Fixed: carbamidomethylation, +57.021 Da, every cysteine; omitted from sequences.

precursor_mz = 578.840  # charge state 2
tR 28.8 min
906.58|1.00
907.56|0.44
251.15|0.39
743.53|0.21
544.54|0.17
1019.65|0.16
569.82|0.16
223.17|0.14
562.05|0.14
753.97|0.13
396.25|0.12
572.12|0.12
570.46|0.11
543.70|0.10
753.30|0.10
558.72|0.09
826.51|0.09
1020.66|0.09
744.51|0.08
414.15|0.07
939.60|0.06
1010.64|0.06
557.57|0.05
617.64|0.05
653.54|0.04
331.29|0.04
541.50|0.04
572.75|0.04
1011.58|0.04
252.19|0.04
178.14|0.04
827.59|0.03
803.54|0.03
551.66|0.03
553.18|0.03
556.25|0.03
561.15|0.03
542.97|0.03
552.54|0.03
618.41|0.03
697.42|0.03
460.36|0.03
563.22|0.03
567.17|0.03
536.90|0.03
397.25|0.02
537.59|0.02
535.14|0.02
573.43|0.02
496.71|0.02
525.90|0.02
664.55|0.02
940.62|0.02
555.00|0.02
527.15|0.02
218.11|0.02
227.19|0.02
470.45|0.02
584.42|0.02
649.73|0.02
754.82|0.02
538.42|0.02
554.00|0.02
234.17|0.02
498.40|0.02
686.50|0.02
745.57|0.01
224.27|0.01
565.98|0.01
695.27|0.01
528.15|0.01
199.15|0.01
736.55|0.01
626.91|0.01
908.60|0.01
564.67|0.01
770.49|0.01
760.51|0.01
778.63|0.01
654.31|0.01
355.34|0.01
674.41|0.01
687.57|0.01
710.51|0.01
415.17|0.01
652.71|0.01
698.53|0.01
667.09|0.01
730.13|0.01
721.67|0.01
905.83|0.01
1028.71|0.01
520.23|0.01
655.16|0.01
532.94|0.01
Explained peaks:
y3 +LAK 331.29
y4 +E 460.36
y5 +L 573.43
y7 +GL 743.53
y8 +Y 906.58
y9 +L 1019.65
b2 +HL 251.15
b6 697.42
b7 +E 826.51
b8 +L 939.60
b9 +A 1010.64
b3-H2O 396.25
a2 223.17
precursor-H2O++ 569.82
b6 M+1 698.53
y7 M+1 744.51
b7 M+1 827.59
y8 M+1 907.56
b8 M+1 940.62
b9 M+1 1011.58
y9 M+1 1020.66
ID: HLYGLLELAK (very strong)
PTMs: none
Formula: C55H89N13O14
Matched intensity: 58%
Bond coverage: 8 of 9
Neutral mass: 1155.665 Da
Stretches of unproven order: G4-L5

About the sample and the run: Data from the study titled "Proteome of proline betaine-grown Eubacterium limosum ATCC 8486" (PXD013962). The sample originates from Eubacterium limosum. Proteolytic enzyme: trypsin. Acquisition instrument: Orbitrap Fusion. Fragment masses are of low resolution, good to about 0.5 m/z.